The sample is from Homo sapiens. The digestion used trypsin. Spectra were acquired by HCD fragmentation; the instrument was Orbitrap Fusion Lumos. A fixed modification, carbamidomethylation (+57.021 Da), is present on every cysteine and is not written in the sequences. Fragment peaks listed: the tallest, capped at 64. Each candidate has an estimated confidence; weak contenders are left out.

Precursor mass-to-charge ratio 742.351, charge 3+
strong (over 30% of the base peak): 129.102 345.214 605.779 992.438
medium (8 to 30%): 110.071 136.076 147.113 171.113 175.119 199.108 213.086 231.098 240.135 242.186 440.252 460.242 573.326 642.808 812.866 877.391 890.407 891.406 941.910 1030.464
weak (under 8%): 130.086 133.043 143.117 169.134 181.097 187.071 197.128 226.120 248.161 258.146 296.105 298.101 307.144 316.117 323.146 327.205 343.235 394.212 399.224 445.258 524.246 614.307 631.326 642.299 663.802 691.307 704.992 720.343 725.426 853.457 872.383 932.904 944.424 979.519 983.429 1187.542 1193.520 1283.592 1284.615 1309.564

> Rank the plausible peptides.
LKTEEGEIDYSAEEGENRR (0.99)

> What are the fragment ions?
imm. Y (136.076); y1 (175.119); b2 (242.186); int EEG (316.117); b3 (343.235); y3 (445.258); y9 2+ (524.246); y10 2+ (605.779); y5-NH3 (614.307); y5 (631.326); y14 2+ (812.866); y7-NH3 (872.383); y15 2+ (877.391); y16-H2O 2+ (932.904); y16 2+ (941.910); y17-H2O 2+ (983.429); y17 2+ (992.438); y9-NH3 (1030.464); y10-NH3 (1193.520)

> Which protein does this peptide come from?
Heterogeneous nuclear ribonucleoprotein L-like (HNRNPLL, Q8WVV9), residues 25 to 43.

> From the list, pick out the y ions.
y1, y3, y5, y9, y10, y14, y15, y16 and y17.

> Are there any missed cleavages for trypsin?
2, after K2 and R18.